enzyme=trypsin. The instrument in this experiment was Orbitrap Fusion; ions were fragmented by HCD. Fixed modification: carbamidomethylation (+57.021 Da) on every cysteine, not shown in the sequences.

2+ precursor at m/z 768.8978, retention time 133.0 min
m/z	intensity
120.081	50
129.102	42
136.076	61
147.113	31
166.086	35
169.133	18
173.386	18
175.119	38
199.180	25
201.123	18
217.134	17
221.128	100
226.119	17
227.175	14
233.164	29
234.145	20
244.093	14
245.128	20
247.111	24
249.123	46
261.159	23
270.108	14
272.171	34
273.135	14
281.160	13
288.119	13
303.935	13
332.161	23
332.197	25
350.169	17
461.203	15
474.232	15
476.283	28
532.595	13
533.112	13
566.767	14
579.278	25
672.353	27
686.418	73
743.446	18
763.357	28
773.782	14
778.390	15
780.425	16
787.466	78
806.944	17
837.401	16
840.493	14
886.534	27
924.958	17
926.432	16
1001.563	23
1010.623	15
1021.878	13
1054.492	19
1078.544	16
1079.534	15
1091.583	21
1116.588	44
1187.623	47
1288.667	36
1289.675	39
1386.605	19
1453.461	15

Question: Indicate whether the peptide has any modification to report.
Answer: None to report.

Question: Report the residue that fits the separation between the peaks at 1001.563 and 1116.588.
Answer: The separation is 115.025, consistent with aspartate (D) at residue mass 115.027.

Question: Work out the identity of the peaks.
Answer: immonium F (120.081), y1 (175.119), a2 (221.128), b2 (249.123), internal TAD-18 (270.108), internal TAD (288.119), b3-18 (332.161), b3 (350.169), y4 (476.283), y6 (686.418), y7 (787.466), y8 (886.534), y9 (1001.563), y10 (1116.588), y11 (1187.623), y12 (1288.667), y12 13C (1289.675)

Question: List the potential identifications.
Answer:
- TFTADDVTPLTSLR (0.99)